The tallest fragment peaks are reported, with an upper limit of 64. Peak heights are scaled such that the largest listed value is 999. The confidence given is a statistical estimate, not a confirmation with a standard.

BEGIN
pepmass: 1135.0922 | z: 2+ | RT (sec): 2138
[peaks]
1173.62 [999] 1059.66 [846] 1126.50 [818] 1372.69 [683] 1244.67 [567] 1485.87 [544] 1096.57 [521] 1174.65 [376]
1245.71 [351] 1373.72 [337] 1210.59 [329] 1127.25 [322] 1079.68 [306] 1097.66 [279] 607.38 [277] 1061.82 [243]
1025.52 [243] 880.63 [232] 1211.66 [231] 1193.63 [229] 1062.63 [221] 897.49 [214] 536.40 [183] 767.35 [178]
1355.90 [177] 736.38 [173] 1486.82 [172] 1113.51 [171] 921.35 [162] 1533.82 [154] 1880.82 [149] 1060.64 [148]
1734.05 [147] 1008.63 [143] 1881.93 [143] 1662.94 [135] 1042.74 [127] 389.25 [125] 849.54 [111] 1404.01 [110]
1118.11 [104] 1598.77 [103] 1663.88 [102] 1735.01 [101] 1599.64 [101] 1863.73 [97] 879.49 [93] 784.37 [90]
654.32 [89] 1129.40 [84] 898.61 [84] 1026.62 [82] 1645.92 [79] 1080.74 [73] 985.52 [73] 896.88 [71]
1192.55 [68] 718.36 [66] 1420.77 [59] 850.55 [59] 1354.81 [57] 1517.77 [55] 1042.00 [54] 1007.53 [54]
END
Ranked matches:
  GELENQLLQANPILEAFGNAK, very strong
PTMs: none | Molecular formula: C100H161N27O33 | Matched intensity: 80% | Cleavages seen: 14 of 20 | Order not fixed by the main ion series: G1-E2, N5-Q6, P12-I13, G18-K21
Peak annotations:
* 1173.62 = y(11)
* 1059.66 = y(10)
* 1126.50 = prec-H2O++
* 1372.69 = y(13)
* 1244.67 = y(12)
* 1485.87 = y(14)
* 1096.57 = b(10)
* 1174.65 = y(11) iso1
* 1245.71 = y(12) iso1
* 1373.72 = y(13) iso1
* 1210.59 = b(11)
* 1097.66 = b(10) iso1
* 607.38 = y(6)
* 1025.52 = b(9)
* 1211.66 = b(11) iso1
* 1193.63 = b(11)-NH3
* 897.49 = b(8)
* 536.40 = y(5)
* 767.35 = b(7)-NH3
* 736.38 = y(7)
* 1486.82 = y(14) iso1
* 921.35 = y(17)++
* 1533.82 = b(14)
* 1060.64 = y(10) iso1
* 1734.05 = b(16)
* 1008.63 = b(9)-NH3
* 1662.94 = b(15)
* 389.25 = y(4)
* 849.54 = y(8)
* 1598.77 = y(15)
* 1663.88 = b(15) iso1
* 1735.01 = b(16) iso1
* 1599.64 = y(15) iso1
* 879.49 = b(8)-H2O
* 784.37 = b(7)
* 654.32 = b(6)-NH3
* 898.61 = b(8) iso1
* 1026.62 = b(9) iso1
* 1645.92 = b(15)-NH3
* 985.52 = y(18)++
* 1192.55 = b(11)-H2O
* 718.36 = y(7)-H2O
* 1420.77 = b(13)
* 850.55 = y(8) iso1
* 1354.81 = y(13)-H2O
* 1042.00 = y(19)++
* 1007.53 = b(9)-H2O

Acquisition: Sampled organism(s): Doryteuthis pealeii. Experimental condition: extract: SDS-PAGE in-gel tryptic digest. Proteins were proteolysed with trypsin. Tandem mass spectra were obtained on LTQ Orbitrap by means of CID fragmentation. Low-resolution MS/MS; allow 0.5 m/z on fragment masses.